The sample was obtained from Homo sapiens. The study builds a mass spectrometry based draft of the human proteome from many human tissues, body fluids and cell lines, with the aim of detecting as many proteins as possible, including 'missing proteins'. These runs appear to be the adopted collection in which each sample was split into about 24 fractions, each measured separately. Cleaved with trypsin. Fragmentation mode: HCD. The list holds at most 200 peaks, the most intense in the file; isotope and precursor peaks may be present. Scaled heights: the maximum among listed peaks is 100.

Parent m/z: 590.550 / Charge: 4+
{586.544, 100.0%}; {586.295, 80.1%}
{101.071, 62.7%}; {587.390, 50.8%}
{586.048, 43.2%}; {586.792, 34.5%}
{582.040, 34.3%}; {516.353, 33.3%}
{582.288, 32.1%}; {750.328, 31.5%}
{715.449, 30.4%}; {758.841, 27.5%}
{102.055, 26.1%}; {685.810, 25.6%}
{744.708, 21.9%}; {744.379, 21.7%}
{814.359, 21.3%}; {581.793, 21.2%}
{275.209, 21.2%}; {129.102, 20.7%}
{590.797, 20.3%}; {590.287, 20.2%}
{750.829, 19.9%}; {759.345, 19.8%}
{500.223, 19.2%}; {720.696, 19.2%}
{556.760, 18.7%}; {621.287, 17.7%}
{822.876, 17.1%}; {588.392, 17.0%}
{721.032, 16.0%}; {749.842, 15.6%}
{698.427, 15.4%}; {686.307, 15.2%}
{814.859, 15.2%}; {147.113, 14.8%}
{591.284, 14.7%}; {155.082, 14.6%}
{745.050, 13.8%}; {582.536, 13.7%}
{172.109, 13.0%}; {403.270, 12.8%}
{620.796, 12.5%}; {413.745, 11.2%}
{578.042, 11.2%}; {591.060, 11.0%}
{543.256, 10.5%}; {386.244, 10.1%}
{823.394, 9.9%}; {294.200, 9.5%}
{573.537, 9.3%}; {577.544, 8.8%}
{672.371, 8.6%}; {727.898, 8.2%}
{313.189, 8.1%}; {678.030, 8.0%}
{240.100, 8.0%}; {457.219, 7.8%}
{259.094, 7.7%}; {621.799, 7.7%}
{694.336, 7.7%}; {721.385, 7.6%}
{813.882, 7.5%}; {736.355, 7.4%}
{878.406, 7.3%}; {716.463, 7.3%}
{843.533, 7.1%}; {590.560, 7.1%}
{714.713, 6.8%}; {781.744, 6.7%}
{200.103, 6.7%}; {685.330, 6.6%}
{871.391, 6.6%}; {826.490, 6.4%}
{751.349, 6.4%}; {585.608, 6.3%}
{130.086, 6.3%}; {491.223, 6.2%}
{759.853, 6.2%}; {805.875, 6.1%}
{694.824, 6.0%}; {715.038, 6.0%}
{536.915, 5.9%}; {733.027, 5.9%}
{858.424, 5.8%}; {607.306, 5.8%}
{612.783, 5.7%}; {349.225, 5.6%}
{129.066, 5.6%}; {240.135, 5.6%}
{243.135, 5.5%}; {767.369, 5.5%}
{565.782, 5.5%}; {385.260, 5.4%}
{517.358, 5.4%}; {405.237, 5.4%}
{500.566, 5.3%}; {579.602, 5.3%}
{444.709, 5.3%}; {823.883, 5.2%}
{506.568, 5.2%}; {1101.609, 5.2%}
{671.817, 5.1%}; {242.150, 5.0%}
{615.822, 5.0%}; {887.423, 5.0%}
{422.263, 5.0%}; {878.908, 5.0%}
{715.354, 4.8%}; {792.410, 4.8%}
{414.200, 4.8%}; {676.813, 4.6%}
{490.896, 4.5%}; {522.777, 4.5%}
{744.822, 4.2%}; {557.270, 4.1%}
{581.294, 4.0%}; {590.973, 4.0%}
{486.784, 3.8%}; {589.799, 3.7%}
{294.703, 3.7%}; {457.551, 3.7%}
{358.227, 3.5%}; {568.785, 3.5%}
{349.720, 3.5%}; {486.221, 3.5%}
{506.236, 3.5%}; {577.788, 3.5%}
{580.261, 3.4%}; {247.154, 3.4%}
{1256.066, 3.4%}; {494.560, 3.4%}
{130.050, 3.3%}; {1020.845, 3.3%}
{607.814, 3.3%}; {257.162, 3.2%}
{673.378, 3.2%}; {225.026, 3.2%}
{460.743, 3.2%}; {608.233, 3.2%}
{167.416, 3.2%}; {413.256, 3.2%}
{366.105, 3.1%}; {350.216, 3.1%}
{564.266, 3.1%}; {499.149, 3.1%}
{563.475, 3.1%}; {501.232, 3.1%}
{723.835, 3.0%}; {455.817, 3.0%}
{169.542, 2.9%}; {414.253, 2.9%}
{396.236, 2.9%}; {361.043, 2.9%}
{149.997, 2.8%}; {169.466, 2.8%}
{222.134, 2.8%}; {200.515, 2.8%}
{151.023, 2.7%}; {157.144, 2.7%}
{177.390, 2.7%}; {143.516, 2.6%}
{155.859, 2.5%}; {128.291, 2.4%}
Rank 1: QAEDRC(cam)KQLEEEQQALQKK - high
PTMs: carbamidomethylation on C6
Chemical formula: C96H163N31O36S
Monoisotopic mass: 2358.1598 Da
Intensity explained: 63%
Protein: Tropomyosin beta chain (TPM2, P07951)
Location: 31-49
Organism: Homo sapiens
Peaks accounted for: 147.113 y1, 275.209 y2, 403.270 y3, 516.353 y4, 587.390 y5, 294.200 y5++, 715.449 y6, 358.227 y6++, 422.263 y7++, 486.784 y8++, 1101.609 y9, 615.822 y10++, 672.371 y11++, 720.696 y17+++, 744.379 y18+++, 200.103 b2, 444.709 b7++, 758.841 b12++, 506.236 b12+++, 822.876 b13++, 129.102 y1-H2O, 130.086 y1-NH3, 385.260 y3-H2O, 386.244 y3-NH3, 698.427 y6-NH3, 349.720 y6-NH3++, 826.490 y7-NH3, 413.745 y7-NH3++, 607.306 y10-NH3++, 871.391 b7-NH3, 500.223 b8-NH3++, 556.760 b9-NH3++, 620.796 b10-H2O++, 621.287 b10-NH3++, 685.810 b11-NH3++, 749.842 b12-H2O++, 750.328 b12-NH3++, 813.882 b13-H2O++, 814.359 b13-NH3++, 101.071 a1, 172.109 a2, 586.048 prec-H2O++++, 586.295 prec-NH3++++, 242.150 int(QL), 243.135 int(LE), 257.162 int(KQ), 259.094 int(EE), 313.189 int(QAL), 102.055 imm(E), 294.703 y5++ M+1, 506.568 b12+++ M+1, 517.358 y4 M+1, 586.544 prec-NH3++++ M+1, 586.792 prec-NH3++++ M+2, 588.392 y5 M+1, 686.307 b11-NH3++ M+1, 721.032 y17+++ M+1, 744.708 y18+++ M+1, 750.829 b12-NH3++ M+1, 759.345 b12++ M+1, 759.853 b12++ M+2, 814.859 b13-NH3++ M+1